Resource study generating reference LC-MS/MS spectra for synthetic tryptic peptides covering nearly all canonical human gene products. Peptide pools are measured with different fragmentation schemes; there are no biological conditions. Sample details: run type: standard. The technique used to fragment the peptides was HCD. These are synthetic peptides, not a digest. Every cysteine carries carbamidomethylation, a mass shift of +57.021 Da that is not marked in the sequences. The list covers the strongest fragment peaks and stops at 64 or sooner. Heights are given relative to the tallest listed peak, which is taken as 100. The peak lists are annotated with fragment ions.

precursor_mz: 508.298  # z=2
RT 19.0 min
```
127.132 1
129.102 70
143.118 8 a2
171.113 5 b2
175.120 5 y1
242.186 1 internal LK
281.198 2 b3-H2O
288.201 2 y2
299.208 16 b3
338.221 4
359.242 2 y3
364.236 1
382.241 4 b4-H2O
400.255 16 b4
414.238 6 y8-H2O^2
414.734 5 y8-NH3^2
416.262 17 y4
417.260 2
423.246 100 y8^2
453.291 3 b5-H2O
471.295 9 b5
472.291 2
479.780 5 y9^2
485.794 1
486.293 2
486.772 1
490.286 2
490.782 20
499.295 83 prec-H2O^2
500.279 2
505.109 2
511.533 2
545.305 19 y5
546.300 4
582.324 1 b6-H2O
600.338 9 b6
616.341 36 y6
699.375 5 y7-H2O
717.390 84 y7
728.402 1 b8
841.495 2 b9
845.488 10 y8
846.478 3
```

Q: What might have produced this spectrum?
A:
* GLKTAEGALR, very strong

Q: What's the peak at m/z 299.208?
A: m/z 299.208 is identified as b3, representing the first 3 residues (GLK), charge 1+.

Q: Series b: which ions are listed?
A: b2, b3, b4, b5, b6, b8 and b9.

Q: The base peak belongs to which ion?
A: The identity of the m/z 423.246 peak is y8^2: the last 8 residues (KTAEGALR), charge 2+.

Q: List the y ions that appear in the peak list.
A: y1, y2, y3, y4, y5, y6, y7, y8 and y9.